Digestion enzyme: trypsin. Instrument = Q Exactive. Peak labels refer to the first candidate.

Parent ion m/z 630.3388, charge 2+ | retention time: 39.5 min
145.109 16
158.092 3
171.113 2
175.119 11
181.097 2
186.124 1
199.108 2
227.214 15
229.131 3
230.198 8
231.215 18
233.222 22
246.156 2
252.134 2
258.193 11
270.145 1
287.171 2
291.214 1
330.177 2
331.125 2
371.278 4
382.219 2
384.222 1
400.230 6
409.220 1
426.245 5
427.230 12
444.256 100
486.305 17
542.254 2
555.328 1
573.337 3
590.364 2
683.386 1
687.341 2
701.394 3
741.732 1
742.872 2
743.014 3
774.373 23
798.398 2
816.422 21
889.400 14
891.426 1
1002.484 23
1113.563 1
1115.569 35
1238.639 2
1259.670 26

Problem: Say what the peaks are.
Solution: {"175.119": "y1 +R", "246.156": "y2 +A", "444.256": "y4 +PT", "687.341": "y6 +QD", "774.373": "y7 +S", "889.400": "y8 +D", "1002.484": "y9 +L", "258.193": "b1 +[iTRAQ4plex]-L", "371.278": "b2 +L", "486.305": "b3 +D", "573.337": "b4 +S", "701.394": "b5 +Q", "816.422": "b6 +D", "158.092": "y1-NH3", "229.131": "y2-NH3", "330.177": "y3-NH3", "426.245": "y4-H2O", "427.230": "y4-NH3", "542.254": "y5-NH3", "555.328": "b4-H2O", "683.386": "b5-H2O", "230.198": "a1", "1259.670": "p", "171.113": "PT-CO internal", "181.097": "PT-H2O internal", "199.108": "PT internal", "252.134": "PTA-H2O internal", "270.145": "PTA internal", "331.125": "DSQ internal", "145.109": "tag ion"}

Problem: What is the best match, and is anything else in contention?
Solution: [iTRAQ4plex]-LLDSQDPTAR (0.99)

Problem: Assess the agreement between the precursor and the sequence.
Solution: Theoretical m/z = 630.3392, thus error = -0.7 ppm.

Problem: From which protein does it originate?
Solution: Carboxypeptidase (E8M63_04450, A0A1D3J3R5), residues 184 to 193 (shared; other genes: 1).

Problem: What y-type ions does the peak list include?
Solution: y1, y2, y4, y6, y7, y8 and y9.